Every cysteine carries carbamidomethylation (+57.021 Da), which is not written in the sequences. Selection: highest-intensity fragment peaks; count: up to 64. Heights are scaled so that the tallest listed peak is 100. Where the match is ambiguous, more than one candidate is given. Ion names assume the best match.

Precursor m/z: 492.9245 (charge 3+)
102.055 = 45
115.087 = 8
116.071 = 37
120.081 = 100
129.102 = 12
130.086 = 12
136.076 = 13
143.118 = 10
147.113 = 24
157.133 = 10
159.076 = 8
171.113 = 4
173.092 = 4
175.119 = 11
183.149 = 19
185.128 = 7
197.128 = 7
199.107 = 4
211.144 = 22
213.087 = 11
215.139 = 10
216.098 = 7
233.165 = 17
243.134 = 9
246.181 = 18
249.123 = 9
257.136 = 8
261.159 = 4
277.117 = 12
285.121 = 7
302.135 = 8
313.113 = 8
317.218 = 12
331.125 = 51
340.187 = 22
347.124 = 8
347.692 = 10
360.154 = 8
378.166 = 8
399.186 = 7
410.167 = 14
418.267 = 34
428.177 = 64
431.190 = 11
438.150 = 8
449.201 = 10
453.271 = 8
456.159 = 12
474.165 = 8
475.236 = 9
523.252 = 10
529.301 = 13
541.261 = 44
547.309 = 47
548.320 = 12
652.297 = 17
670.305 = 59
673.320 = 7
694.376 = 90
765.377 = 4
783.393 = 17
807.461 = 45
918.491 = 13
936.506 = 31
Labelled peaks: 147.113 y(1)+ | 246.181 y(2)+ | 317.218 y(3)+ | 418.267 y(4)+ | 547.309 y(5)+ | 694.376 y(6)+ | 347.692 y(6)++ | 807.461 y(7)+ | 936.506 y(8)+ | 159.076 b(2)+ | 216.098 b(3)+ | 331.125 b(4)+ | 428.177 b(5)+ | 541.261 b(6)+ | 670.305 b(7)+ | 783.393 b(8)+ | 129.102 y(1)-H2O+ | 130.086 y(1)-NH3+ | 529.301 y(5)-H2O+ | 918.491 y(8)-H2O+ | 313.113 b(4)-H2O+ | 410.167 b(5)-H2O+ | 523.252 b(6)-H2O+ | 652.297 b(7)-H2O+ | 765.377 b(8)-H2O+ | 143.118 int. AV-CO | 171.113 int. AV | 173.092 int. TA | 183.149 int. PL-CO | 211.144 int. PL | 213.087 int. DP | 215.139 int. LE-CO | 233.165 int. LF-CO | 243.134 int. LE | 249.123 int. FE-CO | 261.159 int. LF | 277.117 int. FE | 302.135 int. ETA | 340.187 int. PLE | 360.154 int. FET-H2O | 378.166 int. FET | 449.201 int. FETA | 453.271 int. PLEL | 102.055 E immonium | 120.081 F immonium
Assignment: TGGDPLELFETAVK - 99%
Mods: none
Share of listed intensity explained: 84%
Residues the ladder does not order: T1-G2

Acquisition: The sample: organism: Synechococcus; treatment: cyanophage infection. Proteolysis was carried out with trypsin. MS2 spectra: HCD, acquired on Q Exactive.